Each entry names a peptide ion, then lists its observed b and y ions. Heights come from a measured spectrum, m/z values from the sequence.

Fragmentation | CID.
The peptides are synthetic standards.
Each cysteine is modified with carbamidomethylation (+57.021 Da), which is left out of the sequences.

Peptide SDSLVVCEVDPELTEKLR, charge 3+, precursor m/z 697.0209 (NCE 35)
203.066=2% b2
273.174=2% y4++
288.203=2% y2
290.098=7% b3
323.698=1% y5++
380.240=3% y6++
403.182=12% b4
416.298=3% y3
493.287=20% y8++
502.251=27% b5
545.341=5% y4
550.801=12% y9++
600.335=18% y10++
601.319=21% b6
646.388=8% y5
664.856=41% y11++
744.872=69% y12++
759.472=6% y6
761.350=11% b7
794.406=100% y13++
843.940=59% y14++
888.515=4% y7
890.392=6% b8
900.482=28% y15++
901.430=12% b16++
943.998=35% y16++
957.972=3% b17++
985.568=16% y8
989.461=7% b9
1001.512=2% y17++
1100.595=3% y9
1104.488=1% b10

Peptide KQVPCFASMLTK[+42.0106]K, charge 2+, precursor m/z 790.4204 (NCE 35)
317.218=5% y2
356.229=12% b3
375.215=1% y6++
380.694=1% b6++
416.213=3% b7++
418.266=5% y3
453.282=1% b4
459.729=5% b8++
525.249=1% b9++
531.350=8% y4
564.283=4% y9++
581.791=3% b10++
613.313=22% b5
632.315=7% b11++
662.391=10% y5
717.368=13% b12++
726.373=20% y12++
749.423=12% y6
760.381=6% b6
820.460=5% y7
831.418=6% b7
918.450=2% b8
967.528=4% y8
1049.491=6% b9
1127.559=3% y9
1162.575=11% b10
1224.612=100% y10
1263.622=6% b11
1323.680=17% y11
1433.728=9% b12
1451.739=6% y12

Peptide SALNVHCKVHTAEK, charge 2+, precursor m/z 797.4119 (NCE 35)
272.160=1% b3
276.155=6% y2
347.193=16% y3
386.203=7% b4
448.240=29% y4
485.272=10% b5
486.750=5% y8++
555.280=10% y9++
573.795=7% b10++
585.299=40% y5
604.814=13% y10++
622.331=31% b6
624.319=11% b11++
659.838=19% b12++
661.835=22% y11++
684.367=18% y6
718.377=26% y12++
724.359=100% b13++
753.896=13% y13++
782.361=20% b7
812.462=15% y7
910.456=17% b8
972.493=41% y8
1009.525=26% b9
1109.552=74% y9
1146.584=28% b10
1208.620=12% y10
1247.631=14% b11
1318.668=9% b12
1322.663=8% y11
1447.711=3% b13

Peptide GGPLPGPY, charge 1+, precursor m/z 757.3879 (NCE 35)
279.134=24% y2
336.155=6% y3
422.240=2% b5
433.208=100% y4
479.261=7% b6
576.314=3% b7
643.345=8% y6